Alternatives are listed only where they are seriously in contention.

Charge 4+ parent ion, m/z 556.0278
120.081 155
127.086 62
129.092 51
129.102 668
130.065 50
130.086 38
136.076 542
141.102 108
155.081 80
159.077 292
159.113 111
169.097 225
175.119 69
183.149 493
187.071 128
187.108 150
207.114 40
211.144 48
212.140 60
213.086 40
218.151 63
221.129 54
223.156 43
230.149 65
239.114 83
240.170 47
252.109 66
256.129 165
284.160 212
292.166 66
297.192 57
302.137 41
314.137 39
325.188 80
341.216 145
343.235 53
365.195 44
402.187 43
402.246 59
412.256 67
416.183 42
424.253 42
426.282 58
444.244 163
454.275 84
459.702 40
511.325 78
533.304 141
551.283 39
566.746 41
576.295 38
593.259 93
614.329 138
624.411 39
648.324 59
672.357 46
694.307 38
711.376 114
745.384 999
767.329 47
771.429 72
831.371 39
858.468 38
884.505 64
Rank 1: DAYKDTHSVDVDNHIVKPAP - 99%
Modified residues: none
Monoisotopic mass: 2220.0811 Da
Precursor mass error: +0.4 ppm
Matched intensity: 29%
Backbone bonds with an ion: 11 of 19
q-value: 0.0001
Observed mass: 2220.082 Da
Peptide ends: one end was not made by the enzyme
Stretches of unproven order: D1-A2, Y3-D5, V9-D10, V11-H14, A19-P20
Assigned peaks: 136.076 [imm. Y]; 159.077 [a2]; 169.097 [y2-H2O]; 284.160 [y3]; 187.108 [y2]; 187.071 [b2]; 593.259 [b5]; 511.325 [y5]; 412.256 [y4]; 297.192 [int. KPA]; 365.195 [int. NHI]; 416.183 [b7^2]; 566.746 [b10^2]; 302.137 [int. SVD]; 459.702 [b8^2]; 624.411 [y6]; 831.371 [b7]; 694.307 [b6]

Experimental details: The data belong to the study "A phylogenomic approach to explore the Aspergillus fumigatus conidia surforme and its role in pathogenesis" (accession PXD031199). Recorded for this sample: material: conidial surface peptides (trypsin shaving); medium: potato dextrose agar. The protease here was trypsin. The spectra were recorded on Q Exactive HF.